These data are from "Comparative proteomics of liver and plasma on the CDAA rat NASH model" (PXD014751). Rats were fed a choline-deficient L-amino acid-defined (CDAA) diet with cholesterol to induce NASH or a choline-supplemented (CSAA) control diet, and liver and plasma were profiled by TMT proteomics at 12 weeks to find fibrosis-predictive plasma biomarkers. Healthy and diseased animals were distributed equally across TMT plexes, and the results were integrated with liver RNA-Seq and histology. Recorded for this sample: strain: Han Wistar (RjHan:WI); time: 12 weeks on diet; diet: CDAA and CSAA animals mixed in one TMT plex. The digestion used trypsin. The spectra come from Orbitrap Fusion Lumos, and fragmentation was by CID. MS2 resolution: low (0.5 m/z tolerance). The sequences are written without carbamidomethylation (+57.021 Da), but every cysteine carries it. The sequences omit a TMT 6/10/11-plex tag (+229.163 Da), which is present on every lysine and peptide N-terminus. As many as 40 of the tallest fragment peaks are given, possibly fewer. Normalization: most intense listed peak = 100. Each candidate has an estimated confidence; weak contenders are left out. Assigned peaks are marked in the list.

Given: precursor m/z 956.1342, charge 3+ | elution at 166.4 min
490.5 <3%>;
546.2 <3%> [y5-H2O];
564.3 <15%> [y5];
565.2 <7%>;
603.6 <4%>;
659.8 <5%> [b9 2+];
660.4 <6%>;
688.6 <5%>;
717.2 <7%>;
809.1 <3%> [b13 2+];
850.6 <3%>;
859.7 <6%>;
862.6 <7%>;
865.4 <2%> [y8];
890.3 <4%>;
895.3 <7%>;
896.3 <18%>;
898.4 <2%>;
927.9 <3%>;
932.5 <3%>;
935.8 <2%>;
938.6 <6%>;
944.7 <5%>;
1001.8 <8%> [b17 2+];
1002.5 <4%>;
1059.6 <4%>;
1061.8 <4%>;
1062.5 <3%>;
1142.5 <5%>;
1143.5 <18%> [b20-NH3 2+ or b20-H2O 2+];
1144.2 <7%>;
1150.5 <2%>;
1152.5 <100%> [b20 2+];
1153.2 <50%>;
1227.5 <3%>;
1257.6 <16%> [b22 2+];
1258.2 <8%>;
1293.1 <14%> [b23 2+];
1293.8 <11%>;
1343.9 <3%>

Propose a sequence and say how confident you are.
EHPEQEPELGGPSTANVDSVPIATY
Probability: 99%